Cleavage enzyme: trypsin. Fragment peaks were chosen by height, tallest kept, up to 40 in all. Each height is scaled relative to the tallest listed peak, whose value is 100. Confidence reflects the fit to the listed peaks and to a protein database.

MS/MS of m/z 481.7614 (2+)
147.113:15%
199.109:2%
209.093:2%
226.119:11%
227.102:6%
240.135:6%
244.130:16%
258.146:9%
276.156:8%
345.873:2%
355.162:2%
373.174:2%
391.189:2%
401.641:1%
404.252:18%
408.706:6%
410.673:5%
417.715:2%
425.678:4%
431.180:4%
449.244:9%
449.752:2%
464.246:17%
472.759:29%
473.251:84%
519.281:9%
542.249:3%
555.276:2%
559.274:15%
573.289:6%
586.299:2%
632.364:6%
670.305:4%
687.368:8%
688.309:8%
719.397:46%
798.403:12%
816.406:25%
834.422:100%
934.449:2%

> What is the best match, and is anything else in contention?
{"KDSLSTPSK": "fairly high", "KDEESVKK": "very low"}
Another sequence also explains some of the peaks.

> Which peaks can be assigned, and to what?
834.422 (y8); 473.251 (precursor-NH3++); 719.397 (y7); 472.759 (precursor-H2O++); 816.406 (b8); 244.130 (b2); 147.113 (y1); 798.403 (b8-H2O); 226.119 (b2-H2O); 519.281 (y5); 632.364 (y6); 408.706 (b8++); 227.102 (b2-NH3); 199.109 (int TP); 373.174 (int STPS); 417.715 (y8++)

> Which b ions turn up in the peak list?
b2 and b8.

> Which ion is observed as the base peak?
Peak at m/z 834.422, assigned y8: the last 8 residues (DSLSTPSK), charge 1+.